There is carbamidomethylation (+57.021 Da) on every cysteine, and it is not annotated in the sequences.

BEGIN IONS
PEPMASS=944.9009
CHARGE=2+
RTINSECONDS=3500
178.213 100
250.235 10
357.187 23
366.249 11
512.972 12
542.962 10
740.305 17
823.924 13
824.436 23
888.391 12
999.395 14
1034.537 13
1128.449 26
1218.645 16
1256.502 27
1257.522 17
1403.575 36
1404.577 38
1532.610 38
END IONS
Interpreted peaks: 357.19 -> b2, 740.31 -> y5, 999.40 -> y7, 1128.45 -> y8, 1256.50 -> y9, 1403.58 -> y10, 1404.58 -> y10 isotope, 1532.61 -> y11
Possible identities:
1) NK(gg)EFQECVECFER, high
Formula: C78H117N23O28S2 | Calculated monoisotopic mass: 1887.7880 Da | Explained intensity: 48% | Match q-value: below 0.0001 | Protein match: Tetratricopeptide repeat protein 27 (TTC27, Q6P3X3) | Position in protein: 540-552 | Precursor neutral mass: 1887.787 Da | Residues the ladder does not order: N1-K2, C7-V8, E9-R13

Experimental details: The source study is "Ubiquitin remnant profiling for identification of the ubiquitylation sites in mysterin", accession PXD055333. Taxonomy: Homo sapiens. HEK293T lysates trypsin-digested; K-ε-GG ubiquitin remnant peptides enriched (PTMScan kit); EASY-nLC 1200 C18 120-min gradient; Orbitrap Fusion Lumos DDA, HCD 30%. Conditions of this sample: strain: HEK293T; material: cells; genotype: mysterin RING finger mutant (H4014N) overexpression; extract: K-ε-GG ubiquitin remnant peptide enrichment. The enzyme used for digestion was trypsin. Instrument: Orbitrap Fusion Lumos (fragmentation by HCD).